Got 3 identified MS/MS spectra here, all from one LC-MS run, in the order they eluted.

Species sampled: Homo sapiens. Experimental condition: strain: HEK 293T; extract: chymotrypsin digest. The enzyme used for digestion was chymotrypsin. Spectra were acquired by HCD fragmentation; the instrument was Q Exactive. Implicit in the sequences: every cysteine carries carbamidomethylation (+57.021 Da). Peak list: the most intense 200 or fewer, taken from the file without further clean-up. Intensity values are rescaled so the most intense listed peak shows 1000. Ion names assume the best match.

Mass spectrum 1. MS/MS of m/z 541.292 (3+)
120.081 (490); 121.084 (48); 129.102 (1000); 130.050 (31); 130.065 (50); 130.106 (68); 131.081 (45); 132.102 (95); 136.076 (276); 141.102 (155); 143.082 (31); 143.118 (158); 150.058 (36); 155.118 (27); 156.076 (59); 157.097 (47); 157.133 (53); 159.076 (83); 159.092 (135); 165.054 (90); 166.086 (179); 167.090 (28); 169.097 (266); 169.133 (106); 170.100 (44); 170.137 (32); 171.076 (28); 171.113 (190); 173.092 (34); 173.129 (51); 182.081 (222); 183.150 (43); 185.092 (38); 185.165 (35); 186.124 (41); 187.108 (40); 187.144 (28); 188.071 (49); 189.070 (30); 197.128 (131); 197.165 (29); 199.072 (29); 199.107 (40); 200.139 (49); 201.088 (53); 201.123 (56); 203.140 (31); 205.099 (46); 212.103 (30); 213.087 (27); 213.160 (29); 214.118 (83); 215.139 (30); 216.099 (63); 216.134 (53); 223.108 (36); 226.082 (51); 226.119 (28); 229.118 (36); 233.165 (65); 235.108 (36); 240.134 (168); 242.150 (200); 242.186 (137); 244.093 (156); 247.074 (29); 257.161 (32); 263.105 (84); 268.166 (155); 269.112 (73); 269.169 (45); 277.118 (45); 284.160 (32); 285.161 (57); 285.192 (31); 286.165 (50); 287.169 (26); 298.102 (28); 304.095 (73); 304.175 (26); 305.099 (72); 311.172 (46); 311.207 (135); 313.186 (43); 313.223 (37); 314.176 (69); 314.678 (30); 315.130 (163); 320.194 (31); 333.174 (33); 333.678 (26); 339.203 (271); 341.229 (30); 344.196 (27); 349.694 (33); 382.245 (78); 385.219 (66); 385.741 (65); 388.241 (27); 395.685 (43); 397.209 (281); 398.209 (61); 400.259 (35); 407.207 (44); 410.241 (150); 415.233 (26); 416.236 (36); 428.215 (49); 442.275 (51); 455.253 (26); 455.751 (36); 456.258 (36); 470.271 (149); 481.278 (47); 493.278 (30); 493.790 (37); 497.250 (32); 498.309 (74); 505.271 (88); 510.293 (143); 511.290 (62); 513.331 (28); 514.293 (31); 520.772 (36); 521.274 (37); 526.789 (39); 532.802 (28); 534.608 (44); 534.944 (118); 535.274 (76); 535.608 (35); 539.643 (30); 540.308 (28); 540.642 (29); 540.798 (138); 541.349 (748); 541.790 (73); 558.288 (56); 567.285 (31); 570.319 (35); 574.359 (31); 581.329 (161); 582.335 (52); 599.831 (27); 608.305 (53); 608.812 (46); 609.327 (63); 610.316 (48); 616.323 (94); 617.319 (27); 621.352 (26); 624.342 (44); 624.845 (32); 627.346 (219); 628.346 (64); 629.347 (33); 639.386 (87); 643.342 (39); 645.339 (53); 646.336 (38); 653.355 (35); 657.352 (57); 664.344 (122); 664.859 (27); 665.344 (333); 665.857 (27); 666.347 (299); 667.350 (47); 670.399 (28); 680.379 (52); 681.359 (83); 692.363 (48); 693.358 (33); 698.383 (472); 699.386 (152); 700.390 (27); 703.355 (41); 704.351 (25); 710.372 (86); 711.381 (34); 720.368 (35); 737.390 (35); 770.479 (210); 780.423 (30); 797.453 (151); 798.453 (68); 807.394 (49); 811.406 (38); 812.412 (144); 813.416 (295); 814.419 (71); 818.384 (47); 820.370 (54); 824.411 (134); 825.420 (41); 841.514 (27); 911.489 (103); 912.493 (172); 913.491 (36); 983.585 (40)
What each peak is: 182.081 -> y(1); 269.112 -> y(2); 397.209 -> y(3); 199.107 -> y(3)++; 510.293 -> y(4); 581.329 -> y(5); 710.372 -> y(6); 824.411 -> y(7); 257.161 -> b(2); 385.219 -> b(3); 498.309 -> b(4); 627.346 -> b(5); 314.176 -> b(5)++; 698.383 -> b(6); 349.694 -> b(6)++; 797.453 -> b(7); 911.489 -> b(8); 520.772 -> b(9)++; 692.363 -> y(6)-H2O; 807.394 -> y(7)-NH3; 240.134 -> b(2)-NH3; 120.081 -> b(2)-H2O++; 481.278 -> b(4)-NH3; 610.316 -> b(5)-NH3; 680.379 -> b(6)-H2O; 681.359 -> b(6)-NH3; 780.423 -> b(7)-NH3; 313.223 -> int AIK; 315.130 -> int NEA; 400.259 -> int AIKS; 428.215 -> int NEAI; 136.076 -> immonium Y; 314.678 -> b(5)++ M+1; 398.209 -> y(3) M+1; 521.274 -> b(9)++ M+1; 582.335 -> y(5) M+1; 628.346 -> b(5) M+1; 629.347 -> b(5) M+2; 699.386 -> b(6) M+1; 700.390 -> b(6) M+2; 711.381 -> y(6) M+1; 798.453 -> b(7) M+1; 825.420 -> y(7) M+1; 912.493 -> b(8) M+1; 913.491 -> b(8) M+2
First choice: KQQLEAVNEAIKSY via the M+1 peak - 0.99

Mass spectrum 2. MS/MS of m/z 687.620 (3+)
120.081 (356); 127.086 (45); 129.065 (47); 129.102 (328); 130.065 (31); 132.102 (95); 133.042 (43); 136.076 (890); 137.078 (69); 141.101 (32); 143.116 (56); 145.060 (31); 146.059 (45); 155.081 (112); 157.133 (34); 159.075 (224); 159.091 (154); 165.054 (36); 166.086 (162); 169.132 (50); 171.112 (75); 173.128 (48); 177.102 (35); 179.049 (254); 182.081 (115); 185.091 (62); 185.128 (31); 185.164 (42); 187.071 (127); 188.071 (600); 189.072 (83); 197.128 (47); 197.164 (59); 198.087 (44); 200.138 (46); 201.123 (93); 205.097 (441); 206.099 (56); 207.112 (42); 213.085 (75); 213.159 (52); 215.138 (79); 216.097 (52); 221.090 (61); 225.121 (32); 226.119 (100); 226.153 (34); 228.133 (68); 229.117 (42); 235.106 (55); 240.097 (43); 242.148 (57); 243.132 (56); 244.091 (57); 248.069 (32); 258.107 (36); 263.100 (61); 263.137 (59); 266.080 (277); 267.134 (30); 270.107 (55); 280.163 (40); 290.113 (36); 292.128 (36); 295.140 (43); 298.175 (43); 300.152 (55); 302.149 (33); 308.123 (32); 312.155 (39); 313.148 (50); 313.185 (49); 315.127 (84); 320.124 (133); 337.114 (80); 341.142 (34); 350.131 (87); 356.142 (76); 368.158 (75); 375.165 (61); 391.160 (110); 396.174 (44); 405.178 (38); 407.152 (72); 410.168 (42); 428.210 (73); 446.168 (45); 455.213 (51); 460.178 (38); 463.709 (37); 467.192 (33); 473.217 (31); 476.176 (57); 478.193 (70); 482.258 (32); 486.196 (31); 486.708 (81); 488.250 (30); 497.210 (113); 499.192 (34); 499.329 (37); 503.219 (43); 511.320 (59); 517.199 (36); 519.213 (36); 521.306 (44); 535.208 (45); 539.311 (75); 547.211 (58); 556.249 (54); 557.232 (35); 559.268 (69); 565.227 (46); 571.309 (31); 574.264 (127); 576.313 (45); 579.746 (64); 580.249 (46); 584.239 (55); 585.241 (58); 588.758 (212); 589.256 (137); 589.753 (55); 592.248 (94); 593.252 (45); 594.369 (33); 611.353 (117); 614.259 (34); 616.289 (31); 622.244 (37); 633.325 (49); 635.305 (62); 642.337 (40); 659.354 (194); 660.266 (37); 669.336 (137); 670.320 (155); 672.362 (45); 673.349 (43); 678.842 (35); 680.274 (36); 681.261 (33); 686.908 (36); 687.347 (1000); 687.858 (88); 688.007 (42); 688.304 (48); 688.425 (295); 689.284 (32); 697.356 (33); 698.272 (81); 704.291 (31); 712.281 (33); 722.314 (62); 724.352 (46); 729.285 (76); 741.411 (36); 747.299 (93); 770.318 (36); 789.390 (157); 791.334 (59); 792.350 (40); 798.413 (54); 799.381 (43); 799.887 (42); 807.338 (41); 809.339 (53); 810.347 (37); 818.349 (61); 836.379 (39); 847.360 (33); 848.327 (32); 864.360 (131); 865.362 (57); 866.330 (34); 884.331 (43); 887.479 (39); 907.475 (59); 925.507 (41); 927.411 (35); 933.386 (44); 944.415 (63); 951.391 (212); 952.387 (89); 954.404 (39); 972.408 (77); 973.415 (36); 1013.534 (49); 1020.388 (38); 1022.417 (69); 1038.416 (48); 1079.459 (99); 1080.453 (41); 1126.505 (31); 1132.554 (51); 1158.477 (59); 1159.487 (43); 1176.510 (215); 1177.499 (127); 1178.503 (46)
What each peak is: 205.097 -> y(1); 368.158 -> y(2); 592.248 -> y(4); 807.338 -> y(6); 864.360 -> y(7); 951.391 -> y(8); 1022.417 -> y(9); 1079.459 -> y(10); 1176.510 -> y(11); 588.758 -> y(11)++; 187.071 -> b(2); 350.131 -> b(3); 407.152 -> b(4); 565.227 -> b(6); 622.244 -> b(7); 884.331 -> b(9); 1038.416 -> b(11); 933.386 -> y(8)-H2O; 467.192 -> y(8)-H2O++; 1158.477 -> y(11)-H2O; 579.746 -> y(11)-H2O++; 818.349 -> y(16)-H2O++; 847.360 -> y(17)-NH3++; 476.176 -> b(5)-H2O; 547.211 -> b(6)-H2O; 866.330 -> b(9)-H2O; 1020.388 -> b(11)-H2O; 159.075 -> a(2); 198.087 -> int GSA-H2O; 216.097 -> int GSA; 226.119 -> int PGA; 270.107 -> int DPG; 290.113 -> int YGS-H2O; 292.128 -> int AYG; 308.123 -> int YGS; 313.148 -> int PGAS; 320.124 -> int GFD; 341.142 -> int DPGA; 391.160 -> int AGFD; 120.081 -> immonium F; 136.076 -> immonium Y; 159.091 -> immonium W; 137.078 -> immonium Y M+1; 206.099 -> y(1) M+1; 580.249 -> y(11)-H2O++ M+1; 589.256 -> y(11)++ M+1; 589.753 -> y(11)++ M+2; 593.252 -> y(4) M+1; 865.362 -> y(7) M+1; 952.387 -> y(8) M+1; 1159.487 -> y(11)-H2O M+1
First choice: DAYGSAGFDPGASGSQHSYW via the M+1 peak - 0.99

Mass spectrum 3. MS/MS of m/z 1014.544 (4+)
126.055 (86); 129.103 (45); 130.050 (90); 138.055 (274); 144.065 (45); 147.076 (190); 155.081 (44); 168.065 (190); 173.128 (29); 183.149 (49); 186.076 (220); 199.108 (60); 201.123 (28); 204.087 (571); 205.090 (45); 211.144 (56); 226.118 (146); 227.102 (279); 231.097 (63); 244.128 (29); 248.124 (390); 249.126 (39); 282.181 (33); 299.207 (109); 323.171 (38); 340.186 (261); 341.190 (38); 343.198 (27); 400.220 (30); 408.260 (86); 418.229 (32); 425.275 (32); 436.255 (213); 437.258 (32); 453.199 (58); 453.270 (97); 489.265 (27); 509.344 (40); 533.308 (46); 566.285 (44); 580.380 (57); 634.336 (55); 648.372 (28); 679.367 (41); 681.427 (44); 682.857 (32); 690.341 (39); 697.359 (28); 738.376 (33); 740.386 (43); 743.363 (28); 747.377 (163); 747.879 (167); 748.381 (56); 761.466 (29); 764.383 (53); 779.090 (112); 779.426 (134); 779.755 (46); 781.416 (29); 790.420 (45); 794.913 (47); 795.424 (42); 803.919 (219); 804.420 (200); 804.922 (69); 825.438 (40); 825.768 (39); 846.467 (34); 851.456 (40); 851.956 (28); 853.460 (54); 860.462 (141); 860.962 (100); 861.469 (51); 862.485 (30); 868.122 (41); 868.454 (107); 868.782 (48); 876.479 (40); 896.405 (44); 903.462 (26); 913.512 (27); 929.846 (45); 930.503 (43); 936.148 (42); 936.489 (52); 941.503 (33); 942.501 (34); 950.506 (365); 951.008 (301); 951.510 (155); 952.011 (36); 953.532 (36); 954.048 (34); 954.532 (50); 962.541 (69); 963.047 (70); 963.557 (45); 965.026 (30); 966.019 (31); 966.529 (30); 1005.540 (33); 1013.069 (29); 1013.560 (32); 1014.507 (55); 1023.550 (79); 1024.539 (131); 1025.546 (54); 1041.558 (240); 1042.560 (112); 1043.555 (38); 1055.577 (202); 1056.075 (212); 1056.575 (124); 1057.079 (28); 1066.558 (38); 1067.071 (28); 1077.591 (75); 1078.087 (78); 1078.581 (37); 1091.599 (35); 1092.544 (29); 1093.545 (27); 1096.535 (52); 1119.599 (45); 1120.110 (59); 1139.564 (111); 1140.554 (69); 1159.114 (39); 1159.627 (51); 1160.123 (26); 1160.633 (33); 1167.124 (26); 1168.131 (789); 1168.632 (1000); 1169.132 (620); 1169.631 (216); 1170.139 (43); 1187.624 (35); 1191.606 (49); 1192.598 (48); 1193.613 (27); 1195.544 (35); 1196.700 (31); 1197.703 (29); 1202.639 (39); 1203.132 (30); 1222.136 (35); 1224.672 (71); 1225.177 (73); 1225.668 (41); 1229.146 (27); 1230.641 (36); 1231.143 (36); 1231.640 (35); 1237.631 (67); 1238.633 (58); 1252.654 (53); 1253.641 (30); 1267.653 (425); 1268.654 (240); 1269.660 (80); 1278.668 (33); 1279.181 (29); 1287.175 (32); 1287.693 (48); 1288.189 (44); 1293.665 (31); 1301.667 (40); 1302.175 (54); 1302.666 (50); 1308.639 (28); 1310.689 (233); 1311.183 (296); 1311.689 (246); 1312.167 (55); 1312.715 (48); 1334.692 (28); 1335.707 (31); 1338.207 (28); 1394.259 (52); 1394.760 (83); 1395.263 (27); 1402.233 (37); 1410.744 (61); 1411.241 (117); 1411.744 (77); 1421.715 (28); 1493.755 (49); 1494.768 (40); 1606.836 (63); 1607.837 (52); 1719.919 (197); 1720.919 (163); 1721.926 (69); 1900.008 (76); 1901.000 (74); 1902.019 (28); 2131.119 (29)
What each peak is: 740.386 -> y(6); 853.460 -> y(7); 1024.539 -> y(9); 1139.564 -> y(10); 1252.654 -> y(11); 1900.008 -> y(17); 950.506 -> y(17)++; 1055.577 -> y(19)++; 1119.599 -> y(21)++; 1168.131 -> y(22)++; 779.090 -> y(22)+++; 1224.672 -> y(23)++; 1394.259 -> y(26)++; 929.846 -> y(26)+++; 299.207 -> b(3); 509.344 -> b(5); 580.380 -> b(6); 681.427 -> b(7); 954.532 -> b(10); 1041.558 -> b(11); 1267.653 -> b(13); 634.336 -> b(13)++; 682.857 -> b(14)++; 1493.755 -> b(15); 747.377 -> b(15)++; 1606.836 -> b(16); 803.919 -> b(16)++; 1719.919 -> b(17); 860.462 -> b(17)++; 418.229 -> y(7)-H2O++; 1334.692 -> y(12)-NH3; 941.503 -> y(17)-H2O++; 1159.114 -> y(22)-H2O++; 282.181 -> b(3)-NH3; 1023.550 -> b(11)-H2O; 738.376 -> b(15)-H2O++; 794.913 -> b(16)-H2O++; 851.456 -> b(17)-H2O++; 1013.560 -> a(11); 155.081 -> int PG; 173.128 -> int TV-CO; 183.149 -> int IP-CO; 199.108 -> int PE-CO; 201.123 -> int TV; 211.144 -> int IP; 226.118 -> int PGA; 227.102 -> int PE; 231.097 -> int TE; 323.171 -> int PGAP; 340.186 -> int PEL; 343.198 -> int LATG; 436.255 -> int PGAPL; 453.199 -> int PEPE; 453.270 -> int PELL; 533.308 -> int PGAPLP; 566.285 -> int PEPEL; 648.372 -> int PPPKEV; 679.367 -> int PEPELL; 341.190 -> int PEL M+1; 437.258 -> int PGAPL M+1; 747.879 -> b(15)++ M+1; 748.381 -> b(15)++ M+2; 779.426 -> y(22)+++ M+1; 779.755 -> y(22)+++ M+2; 804.420 -> b(16)++ M+1; 804.922 -> b(16)++ M+2; 851.956 -> b(17)-H2O++ M+1; 860.962 -> b(17)++ M+1; 861.469 -> b(17)++ M+2; 951.008 -> y(17)++ M+1; 951.510 -> y(17)++ M+2; 952.011 -> y(17)++ M+3; 1025.546 -> y(9) M+1; 1042.560 -> b(11) M+1; 1043.555 -> b(11) M+2; 1056.075 -> y(19)++ M+1; 1056.575 -> y(19)++ M+2; 1057.079 -> y(19)++ M+3; 1120.110 -> y(21)++ M+1; 1168.632 -> y(22)++ M+1; 1169.132 -> y(22)++ M+2; 1169.631 -> y(22)++ M+3; 1225.177 -> y(23)++ M+1; 1225.668 -> y(23)++ M+2; 1268.654 -> b(13) M+1; 1269.660 -> b(13) M+2; 1394.760 -> y(26)++ M+1; 1395.263 -> y(26)++ M+2; 1494.768 -> b(15) M+1; 1607.837 -> b(16) M+1; 1720.919 -> b(17) M+1; 1721.926 -> b(17) M+2; 1901.000 -> y(17) M+1; 1902.019 -> y(17) M+2
First choice: KGIPLATGDTSPEPELLPGAPLPPPKEVIN(+0.98)GNIKTVTEY via the M+1 peak - 0.85; else anything else - 0.15